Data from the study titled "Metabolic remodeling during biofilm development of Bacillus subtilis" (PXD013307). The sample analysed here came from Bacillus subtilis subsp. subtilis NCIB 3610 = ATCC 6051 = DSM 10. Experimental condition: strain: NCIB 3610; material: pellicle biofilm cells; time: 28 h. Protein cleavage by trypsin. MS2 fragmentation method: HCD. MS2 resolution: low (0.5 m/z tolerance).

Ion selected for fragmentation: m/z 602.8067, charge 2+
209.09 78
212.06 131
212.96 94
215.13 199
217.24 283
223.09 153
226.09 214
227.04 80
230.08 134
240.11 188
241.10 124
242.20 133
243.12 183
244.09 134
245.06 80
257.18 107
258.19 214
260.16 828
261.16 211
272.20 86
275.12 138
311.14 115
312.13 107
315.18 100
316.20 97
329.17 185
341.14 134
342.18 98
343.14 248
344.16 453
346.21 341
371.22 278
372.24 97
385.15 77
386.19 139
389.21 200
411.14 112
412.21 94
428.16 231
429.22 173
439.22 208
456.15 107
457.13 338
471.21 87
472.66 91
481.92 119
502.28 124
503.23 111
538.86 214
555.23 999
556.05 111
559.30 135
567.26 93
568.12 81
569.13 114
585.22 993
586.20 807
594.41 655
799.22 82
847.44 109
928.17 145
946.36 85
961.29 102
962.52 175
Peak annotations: [(260.16, "y2"), (389.21, "y3"), (502.28, "y4"), (242.20, "y2-H2O"), (226.09, "b2-H2O"), (341.14, "b3-H2O"), (428.16, "b4-H2O"), (371.22, "y3-H2O or y6-H2O 2+")]
Rank 1: ENDSEKLEIK (99%)
Modified residues: none
Error: +0.5 ppm
Intensity explained: 16%
Cleavages seen: 3 of 9
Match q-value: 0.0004
Measured neutral mass: 1203.599 Da